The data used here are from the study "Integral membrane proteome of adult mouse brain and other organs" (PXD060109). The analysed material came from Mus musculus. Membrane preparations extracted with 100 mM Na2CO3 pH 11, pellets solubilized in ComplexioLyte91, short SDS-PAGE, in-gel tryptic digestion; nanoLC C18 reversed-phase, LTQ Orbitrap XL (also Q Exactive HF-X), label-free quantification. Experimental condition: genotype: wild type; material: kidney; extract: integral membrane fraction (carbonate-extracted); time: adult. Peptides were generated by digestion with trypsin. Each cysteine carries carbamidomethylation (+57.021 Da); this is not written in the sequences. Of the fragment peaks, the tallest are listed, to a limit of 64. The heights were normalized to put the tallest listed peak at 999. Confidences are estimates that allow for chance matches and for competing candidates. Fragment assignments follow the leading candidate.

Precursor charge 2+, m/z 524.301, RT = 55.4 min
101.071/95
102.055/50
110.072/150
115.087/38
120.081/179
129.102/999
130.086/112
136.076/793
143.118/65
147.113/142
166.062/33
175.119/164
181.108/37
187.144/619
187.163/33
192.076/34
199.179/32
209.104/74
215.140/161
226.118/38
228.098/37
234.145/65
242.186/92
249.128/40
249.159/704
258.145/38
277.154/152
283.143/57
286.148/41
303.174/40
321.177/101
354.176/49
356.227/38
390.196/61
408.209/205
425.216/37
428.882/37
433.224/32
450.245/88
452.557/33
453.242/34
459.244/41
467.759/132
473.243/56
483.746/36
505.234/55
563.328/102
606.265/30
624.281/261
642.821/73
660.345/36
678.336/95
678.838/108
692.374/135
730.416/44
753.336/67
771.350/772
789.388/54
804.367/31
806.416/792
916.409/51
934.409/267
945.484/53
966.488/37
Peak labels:
y6: 806.416
immonium F: 120.081
y1: 175.119
y5: 692.374
y7 2+: 467.759
y4: 563.328
immonium Q: 101.071
b2: 242.186
y3: 450.245
y6-NH3: 789.388
immonium E: 102.055
y7-NH3 2+: 459.244
y2-NH3: 286.148
y2: 303.174
b3: 356.227
y3-NH3: 433.224
Putative peptide: LKNELFQR, 0.99
Formula: C47H78N14O13 | Calculated mass: 1046.5873 Da | Protein match: Hydroxyacyl-coenzyme A dehydrogenase, mitochondrial (Hadh, Q61425) | Species: Mus musculus | Order taken from the database: none
Likely co-fragmented peptide: IYFTDSSSK, charge 2, m/z 524.25; its peaks: y1 147.113, y2 234.145, b2 277.154, y3 321.177, y4 408.209, y6 624.281, y7 771.350, y8 934.409